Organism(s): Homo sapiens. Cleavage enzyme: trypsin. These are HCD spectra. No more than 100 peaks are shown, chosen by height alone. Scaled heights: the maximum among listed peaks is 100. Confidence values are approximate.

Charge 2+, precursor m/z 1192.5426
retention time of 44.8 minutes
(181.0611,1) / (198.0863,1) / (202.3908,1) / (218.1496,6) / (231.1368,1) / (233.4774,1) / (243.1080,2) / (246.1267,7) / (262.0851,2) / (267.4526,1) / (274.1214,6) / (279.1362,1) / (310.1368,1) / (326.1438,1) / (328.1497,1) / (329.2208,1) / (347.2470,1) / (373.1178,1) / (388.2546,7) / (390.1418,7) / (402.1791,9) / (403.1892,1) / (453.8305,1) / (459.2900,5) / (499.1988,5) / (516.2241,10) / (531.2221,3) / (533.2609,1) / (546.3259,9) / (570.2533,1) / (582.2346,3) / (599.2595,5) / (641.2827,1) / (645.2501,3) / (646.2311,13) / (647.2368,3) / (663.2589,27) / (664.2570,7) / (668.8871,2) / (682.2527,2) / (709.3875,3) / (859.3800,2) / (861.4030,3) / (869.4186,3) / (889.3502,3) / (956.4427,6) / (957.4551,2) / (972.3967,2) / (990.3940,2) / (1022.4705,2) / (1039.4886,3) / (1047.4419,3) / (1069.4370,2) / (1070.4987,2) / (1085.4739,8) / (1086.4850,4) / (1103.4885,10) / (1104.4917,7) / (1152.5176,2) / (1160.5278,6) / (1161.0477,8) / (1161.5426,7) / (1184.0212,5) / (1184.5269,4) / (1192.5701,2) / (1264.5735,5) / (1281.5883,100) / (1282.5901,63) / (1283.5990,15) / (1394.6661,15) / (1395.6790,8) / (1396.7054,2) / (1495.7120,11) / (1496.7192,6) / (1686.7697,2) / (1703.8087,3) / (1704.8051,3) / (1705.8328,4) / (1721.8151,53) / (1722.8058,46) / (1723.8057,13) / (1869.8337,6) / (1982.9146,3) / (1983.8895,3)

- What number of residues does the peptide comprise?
  Peptide length = 21 residues.

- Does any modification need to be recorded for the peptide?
  Yes, specifically carbamidomethylation on C1, oxidation on M5 and carbamidomethylation on C14.

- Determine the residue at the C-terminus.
  Lysine [K].

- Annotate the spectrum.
  218.1496 → y2+
388.2546 → y4+
459.2900 → y5+
546.3259 → y6+
709.3875 → y7+
869.4186 → y8+
956.4427 → y9+
1070.4987 → y10+
1281.5883 → y12+
1394.6661 → y13+
1495.7120 → y14+
1721.8151 → y16+
861.4030 → y16++
1982.9146 → y18+
274.1214 → b2+
402.1791 → b3+
516.2241 → b4+
663.2589 → b5+
889.3502 → b7+
990.3940 → b8+
1103.4885 → b9+
1264.5735 → y12-NH3+
1703.8087 → y16-H2O+
499.1988 → b4-NH3+
599.2595 → b5-CH4SO+
645.2501 → b5-H2O+
646.2311 → b5-NH3+
972.3967 → b8-H2O+
1039.4886 → b9-CH4SO+
1085.4739 → b9-H2O+
246.1267 → a2+
1184.0212 → precursor-NH3++
243.1080 → internal-QN
262.0851 → internal-NM[Oxidation]
310.1368 → internal-PET-H2O
326.1438 → internal-PNN
328.1497 → internal-PET
390.1418 → internal-QNM[Oxidation]
647.2368 → b5-NH3+ 13C
664.2570 → b5+ 13C
1086.4850 → b9-H2O+ 13C
1104.4917 → b9+ 13C
1184.5269 → precursor-NH3++ 13C
1282.5901 → y12+ 13C
1283.5990 → y12+ 13C2
1395.6790 → y13+ 13C
1496.7192 → y14+ 13C
1704.8051 → y16-H2O+ 13C
1722.8058 → y16+ 13C
1723.8057 → y16+ 13C2

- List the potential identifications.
  C[Carbamidomethyl]IQNM[Oxidation]PETLPNNSC[Carbamidomethyl]YSAGIAK (confidence 0.99)